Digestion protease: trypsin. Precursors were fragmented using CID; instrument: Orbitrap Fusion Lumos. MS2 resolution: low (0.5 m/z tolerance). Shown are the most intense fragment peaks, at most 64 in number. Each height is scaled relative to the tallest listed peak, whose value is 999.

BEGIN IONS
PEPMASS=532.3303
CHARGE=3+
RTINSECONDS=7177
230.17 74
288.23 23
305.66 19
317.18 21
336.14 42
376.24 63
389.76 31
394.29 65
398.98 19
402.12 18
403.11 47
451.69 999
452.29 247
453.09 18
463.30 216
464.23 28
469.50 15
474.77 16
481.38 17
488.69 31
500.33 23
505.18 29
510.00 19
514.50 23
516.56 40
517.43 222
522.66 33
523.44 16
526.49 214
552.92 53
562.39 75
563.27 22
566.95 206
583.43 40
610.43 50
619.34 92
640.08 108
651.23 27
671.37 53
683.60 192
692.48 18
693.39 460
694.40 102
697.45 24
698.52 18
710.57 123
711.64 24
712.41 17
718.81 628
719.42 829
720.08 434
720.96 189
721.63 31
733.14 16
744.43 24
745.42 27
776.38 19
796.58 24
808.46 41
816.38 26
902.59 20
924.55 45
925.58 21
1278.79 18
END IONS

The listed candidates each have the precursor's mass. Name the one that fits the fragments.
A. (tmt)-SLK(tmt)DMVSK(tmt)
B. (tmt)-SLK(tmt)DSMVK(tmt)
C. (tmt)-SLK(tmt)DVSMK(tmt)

A fits best. Matched ions (b and y): 15 for A, 11 for B and 11 for C.

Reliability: very strong
Marked peaks:
b1	317.18
y1	376.24
b3++	394.29
b4++	451.69
y2	463.30
y2 isotope	464.23
b5++	517.43
prec-H2O+++	526.49
y3	562.39
y3 isotope	563.27
b6++	566.95
y6++	583.43
b7++	610.43
y7++	640.08
y4	693.39
y4 isotope	694.40
y5	808.46
b4	902.59
y7	1278.79